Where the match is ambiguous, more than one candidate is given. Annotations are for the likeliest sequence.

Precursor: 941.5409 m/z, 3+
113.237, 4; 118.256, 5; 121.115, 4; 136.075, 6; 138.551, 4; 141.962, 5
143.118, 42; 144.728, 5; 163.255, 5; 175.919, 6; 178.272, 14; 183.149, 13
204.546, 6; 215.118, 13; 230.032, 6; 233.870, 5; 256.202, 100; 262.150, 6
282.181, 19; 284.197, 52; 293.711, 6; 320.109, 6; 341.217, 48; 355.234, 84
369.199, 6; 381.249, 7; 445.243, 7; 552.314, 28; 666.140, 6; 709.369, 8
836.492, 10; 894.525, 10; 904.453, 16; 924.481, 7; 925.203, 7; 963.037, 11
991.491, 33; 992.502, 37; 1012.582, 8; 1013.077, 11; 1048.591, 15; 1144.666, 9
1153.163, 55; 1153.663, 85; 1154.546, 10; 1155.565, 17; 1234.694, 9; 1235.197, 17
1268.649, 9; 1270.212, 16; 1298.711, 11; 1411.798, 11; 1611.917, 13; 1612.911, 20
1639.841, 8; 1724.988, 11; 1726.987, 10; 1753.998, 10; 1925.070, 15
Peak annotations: 341.217 = y(3) +PPK; 552.314 = y(5) +PN; 1611.917 = y(14); 1724.988 = y(15) +L; 1925.070 = y(17) +EA; 963.037 = y(17)++; 1012.582 = y(18)++ +V; 1153.163 = y(21)++ +PIA; 1234.694 = y(22)++ +Y; 1270.212 = y(23)++ +A; 284.197 = b(2) +(cam)-LI; 355.234 = b(3) +A; 143.118 = a(1); 256.202 = a(2); 1411.798 = precursor++; 282.181 = PIA internal; 381.249 = PIAV internal; 445.243 = IAYP internal; 136.075 = immonium Y; 1013.077 = y(18)++ 13C; 1153.663 = y(21)++ 13C; 1235.197 = y(22)++ 13C; 1612.911 = y(14) 13C
Interpretation: (cam)-LIAYPIAVEALSLIYNKDLLPNPPK [30%]

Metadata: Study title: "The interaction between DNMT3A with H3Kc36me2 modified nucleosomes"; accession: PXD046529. Derived from Homo sapiens. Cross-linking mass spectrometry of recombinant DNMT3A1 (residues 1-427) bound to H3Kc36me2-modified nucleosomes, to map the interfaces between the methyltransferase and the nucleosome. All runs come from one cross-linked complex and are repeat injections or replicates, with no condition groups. Experimental condition: material: recombinant DNMT3A1 (1-427) in complex with H3Kc36me2 nucleosomes; treatment: EDC/sulfo-NHS cross-linking; extract: gel bands above DNMT3A1 1-427, tryptic digest. The digesting enzyme was trypsin. MS used: Orbitrap Fusion Lumos.